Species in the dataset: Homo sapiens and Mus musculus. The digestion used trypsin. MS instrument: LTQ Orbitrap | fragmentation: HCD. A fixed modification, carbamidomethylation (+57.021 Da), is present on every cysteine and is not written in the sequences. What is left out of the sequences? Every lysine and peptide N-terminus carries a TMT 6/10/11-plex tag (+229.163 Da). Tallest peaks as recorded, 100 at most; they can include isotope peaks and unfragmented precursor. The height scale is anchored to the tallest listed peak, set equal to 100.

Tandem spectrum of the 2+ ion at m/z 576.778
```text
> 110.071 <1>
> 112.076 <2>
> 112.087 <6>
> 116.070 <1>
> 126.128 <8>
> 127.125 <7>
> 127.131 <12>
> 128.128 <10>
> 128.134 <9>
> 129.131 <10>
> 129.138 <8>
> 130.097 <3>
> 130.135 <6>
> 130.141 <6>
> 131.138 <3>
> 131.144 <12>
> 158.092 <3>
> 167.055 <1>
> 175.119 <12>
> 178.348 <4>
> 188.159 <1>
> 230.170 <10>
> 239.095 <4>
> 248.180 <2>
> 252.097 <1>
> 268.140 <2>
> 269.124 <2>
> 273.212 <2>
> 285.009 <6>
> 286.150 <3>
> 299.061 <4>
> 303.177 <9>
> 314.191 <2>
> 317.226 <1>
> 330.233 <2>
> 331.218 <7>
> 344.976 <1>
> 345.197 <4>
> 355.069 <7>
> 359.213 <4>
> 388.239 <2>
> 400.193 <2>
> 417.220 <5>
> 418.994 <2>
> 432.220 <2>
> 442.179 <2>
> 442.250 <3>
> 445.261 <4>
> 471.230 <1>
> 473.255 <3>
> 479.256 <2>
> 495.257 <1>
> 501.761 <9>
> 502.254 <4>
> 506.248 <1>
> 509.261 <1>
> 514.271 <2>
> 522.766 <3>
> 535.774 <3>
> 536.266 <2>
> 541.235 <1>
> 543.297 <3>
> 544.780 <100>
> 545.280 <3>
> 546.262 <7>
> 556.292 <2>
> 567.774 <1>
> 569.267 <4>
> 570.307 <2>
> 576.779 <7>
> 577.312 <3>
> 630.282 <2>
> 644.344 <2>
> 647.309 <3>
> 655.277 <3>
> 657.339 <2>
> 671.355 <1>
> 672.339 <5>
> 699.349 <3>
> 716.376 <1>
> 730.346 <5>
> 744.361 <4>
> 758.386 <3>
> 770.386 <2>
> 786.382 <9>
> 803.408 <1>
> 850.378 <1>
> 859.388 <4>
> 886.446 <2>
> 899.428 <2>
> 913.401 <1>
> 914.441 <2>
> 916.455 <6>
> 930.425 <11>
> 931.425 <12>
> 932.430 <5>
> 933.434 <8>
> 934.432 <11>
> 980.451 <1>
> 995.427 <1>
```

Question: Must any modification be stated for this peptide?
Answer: Yes. What should be reported: oxidation on M2.

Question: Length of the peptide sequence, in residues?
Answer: The peptide has 7 residues.

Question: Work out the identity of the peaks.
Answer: 544.780 precursor-CH4SO++; 175.119 y1+; 127.131 reporter; 131.144 reporter; 129.131 reporter; 128.128 reporter; 230.170 cleaved tag; 128.134 reporter; 786.382 b5-CH4SO+; 303.177 y2+; 126.128 reporter; 129.138 reporter; 331.218 a1+; 576.779 precursor++; 546.262 y4+; 127.125 reporter; 130.135 reporter; 130.141 reporter; 112.087 imm R-NH3; 672.339 b4-CH4SO+; 730.346 y6-CH4SO+; 417.220 y3+; 359.213 b1+; 647.309 y5+; 131.138 reporter; 286.150 y2-NH3+; 158.092 y1-NH3+; 442.250 b2-CH4SO+; 545.280 precursor-CH4SO++ isotope; 543.297 b3-CH4SO+; 400.193 y3-NH3+; 914.441 b6-CH4SO+; 630.282 y5-NH3+; 850.378 b5+; 567.774 precursor-H2O++; 506.248 b2+

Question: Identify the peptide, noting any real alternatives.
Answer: EM[Oxidation]TENQR
Estimated confidence: 99%

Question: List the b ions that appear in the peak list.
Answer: b1, b2 and b5.

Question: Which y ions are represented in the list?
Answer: y1, y2, y3, y4 and y5.

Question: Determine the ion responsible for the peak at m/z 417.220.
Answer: For m/z 417.220, the assignment is y3+: the last 3 residues (NQR), charge 1+.

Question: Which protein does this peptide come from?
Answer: Macrophage scavenger receptor types I and II (Msr1, P30204, Mus musculus), residues 4 to 10.